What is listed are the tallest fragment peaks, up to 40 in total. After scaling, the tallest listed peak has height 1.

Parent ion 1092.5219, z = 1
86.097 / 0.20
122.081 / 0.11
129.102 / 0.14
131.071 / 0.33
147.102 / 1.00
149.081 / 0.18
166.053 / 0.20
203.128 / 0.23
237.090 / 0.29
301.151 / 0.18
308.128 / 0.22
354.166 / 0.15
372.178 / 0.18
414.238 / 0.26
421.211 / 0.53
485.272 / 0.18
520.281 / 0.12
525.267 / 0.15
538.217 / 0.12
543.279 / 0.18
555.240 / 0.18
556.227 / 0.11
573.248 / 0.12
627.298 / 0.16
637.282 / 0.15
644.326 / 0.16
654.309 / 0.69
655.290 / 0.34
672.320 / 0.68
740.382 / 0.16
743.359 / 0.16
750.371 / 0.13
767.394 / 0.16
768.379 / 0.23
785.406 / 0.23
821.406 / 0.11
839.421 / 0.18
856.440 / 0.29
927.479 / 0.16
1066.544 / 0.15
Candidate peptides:
1. EELSNVLAAM[Oxidation] - 99%
PTMs: oxidation on M10
Molecular formula: C45H77N11O18S
Mass error: -2.1 ppm
Cleavages seen: 6 of 9
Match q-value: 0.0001
From protein: Large ribosomal subunit protein eL36 (RPL36, Q9Y3U8)
Position in protein: 88-97
Species: Homo sapiens
Precursor neutral mass: 1091.515 Da
Order taken from the database: E1-L3, S4-N5
Matched peaks: 166.053 [y1 +M[Oxidation]], 237.090 [y2 +A], 308.128 [y3 +A], 421.211 [y4 +L], 520.281 [y5 +V], 372.178 [b3 +EEL], 573.248 [b5 +SN], 672.320 [b6 +V], 785.406 [b7 +L], 856.440 [b8 +A], 927.479 [b9 +A], 555.240 [b5-H2O], 556.227 [b5-NH3], 654.309 [b6-H2O], 655.290 [b6-NH3], 767.394 [b7-H2O], 768.379 [b7-NH3], 839.421 [b8-NH3], 644.326 [a6], 301.151 [int. SNV], 414.238 [int. LSNV], 86.097 [Imm-L/I]

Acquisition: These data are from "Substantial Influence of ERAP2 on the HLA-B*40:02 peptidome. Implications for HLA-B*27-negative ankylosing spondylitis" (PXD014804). Sample organism: Homo sapiens. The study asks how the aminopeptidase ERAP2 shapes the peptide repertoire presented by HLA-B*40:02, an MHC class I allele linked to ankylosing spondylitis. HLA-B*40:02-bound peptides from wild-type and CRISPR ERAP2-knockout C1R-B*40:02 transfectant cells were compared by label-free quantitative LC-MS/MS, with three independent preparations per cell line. Conditions of this sample: strain: HMy2.C1R transfected with HLA-B*40:02; material: B lymphoblastoid cells; extract: HLA class I-bound peptides (W6/32 immunoaffinity, acid elution). The peptides under study were measured in the absence of a protease digestion step. These are HCD spectra acquired on Q Exactive.